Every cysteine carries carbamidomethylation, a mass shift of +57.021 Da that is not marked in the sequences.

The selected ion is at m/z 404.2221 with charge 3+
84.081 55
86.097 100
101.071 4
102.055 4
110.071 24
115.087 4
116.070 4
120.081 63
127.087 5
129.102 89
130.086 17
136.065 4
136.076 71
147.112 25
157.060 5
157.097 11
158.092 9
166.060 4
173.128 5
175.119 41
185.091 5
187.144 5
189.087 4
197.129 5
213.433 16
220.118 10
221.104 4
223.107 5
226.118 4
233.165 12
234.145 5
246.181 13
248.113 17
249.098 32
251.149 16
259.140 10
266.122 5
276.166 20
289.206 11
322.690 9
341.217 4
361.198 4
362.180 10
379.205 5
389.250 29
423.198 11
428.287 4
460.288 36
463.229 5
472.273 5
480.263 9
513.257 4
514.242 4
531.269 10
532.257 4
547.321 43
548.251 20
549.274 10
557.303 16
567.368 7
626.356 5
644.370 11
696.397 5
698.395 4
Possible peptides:
#1 QHLTSPSALTR - confident
Precursor mass error: -1.7 ppm
Backbone bonds with an ion: 9 of 10
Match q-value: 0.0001
From protein: TATA-binding protein interacting (TIP20) domain-containing protein (DPMN_021261, A0A9D4SBN0)
Residues: 255-265
Protein's organism: Dreissena polymorpha
Peak identities:
84.081 55 none
86.097 100 imm(L/I)
101.071 4 a1
102.055 4 none
110.071 24 imm(H)
115.087 4 none
116.070 4 none
120.081 63 none
127.087 5 none
129.102 89 none
130.086 17 none
136.065 4 none
136.076 71 none
147.112 25 none
157.060 5 none
157.097 11 internal-SP-CO
158.092 9 y1-NH3
166.060 4 none
173.128 5 none
175.119 41 y1
185.091 5 internal-SP
187.144 5 none
189.087 4 internal-TS
197.129 5 none
213.433 16 none
220.118 10 none
221.104 4 none
223.107 5 none
226.118 4 none
233.165 12 none
234.145 5 none
246.181 13 none
248.113 17 b2-H2O
249.098 32 b2-NH3
251.149 16 internal-HL
259.140 10 y2-NH3
266.122 5 b2
276.166 20 y2
289.206 11 none
322.690 9 y6 2+
341.217 4 none
361.198 4 b3-H2O
362.180 10 b3-NH3
379.205 5 b3
389.250 29 y3
423.198 11 none
428.287 4 none
460.288 36 y4
463.229 5 b4-NH3
472.273 5 none
480.263 9 b4
513.257 4 none
514.242 4 none
531.269 10 none
532.257 4 none
547.321 43 y5
548.251 20 none
549.274 10 b5-H2O
557.303 16 none
567.368 7 none
626.356 5 y6-H2O
644.370 11 y6
696.397 5 none
698.395 4 none

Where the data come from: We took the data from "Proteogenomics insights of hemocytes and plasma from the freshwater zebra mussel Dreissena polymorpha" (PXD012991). Sampled organism(s): Dreissena polymorpha. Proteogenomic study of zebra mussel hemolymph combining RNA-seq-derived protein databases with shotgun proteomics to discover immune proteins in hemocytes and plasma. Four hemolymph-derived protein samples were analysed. Protein cleavage by trypsin. Measured on Q Exactive.